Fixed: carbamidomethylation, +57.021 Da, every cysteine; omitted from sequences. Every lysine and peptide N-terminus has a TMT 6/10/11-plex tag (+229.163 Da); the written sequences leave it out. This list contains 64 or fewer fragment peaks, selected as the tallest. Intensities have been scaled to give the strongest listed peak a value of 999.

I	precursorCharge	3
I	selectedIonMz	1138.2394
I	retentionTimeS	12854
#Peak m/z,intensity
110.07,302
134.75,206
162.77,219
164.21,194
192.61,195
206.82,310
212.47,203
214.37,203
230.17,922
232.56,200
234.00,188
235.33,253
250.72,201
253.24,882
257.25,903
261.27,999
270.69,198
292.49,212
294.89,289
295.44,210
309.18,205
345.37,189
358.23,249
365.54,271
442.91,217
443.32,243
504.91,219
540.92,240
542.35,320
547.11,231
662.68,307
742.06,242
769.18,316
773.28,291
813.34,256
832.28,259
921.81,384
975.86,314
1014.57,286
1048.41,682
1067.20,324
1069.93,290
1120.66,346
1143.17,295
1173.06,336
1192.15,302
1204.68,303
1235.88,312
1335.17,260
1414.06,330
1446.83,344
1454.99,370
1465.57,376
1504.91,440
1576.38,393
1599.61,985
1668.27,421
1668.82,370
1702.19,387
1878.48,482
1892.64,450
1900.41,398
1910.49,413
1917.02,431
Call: AGIALNDNFVKLVSWYDNEYGYSCR
Match confidence: low, 60%
Could also be: something unlisted [low, 40%]
Fragment assignments:
m/z 230.17: tag ion
m/z 358.23: b2
m/z 443.32: a3
m/z 542.35: b4
m/z 1048.41: y8
m/z 1599.61: y12

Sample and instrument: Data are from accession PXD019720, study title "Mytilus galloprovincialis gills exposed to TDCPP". The sample was prepared from Mytilus galloprovincialis. Sample details: run type: fraction series; material: gills; mixed conditions: control, solvent control (acetone) and TDCPP 10 µg/L at 7 and 28 days; extract: high pH reversed-phase peptide fraction; fraction: fraction 7. Peptides were produced with trypsin as the protease. The instrument was LTQ Orbitrap Elite.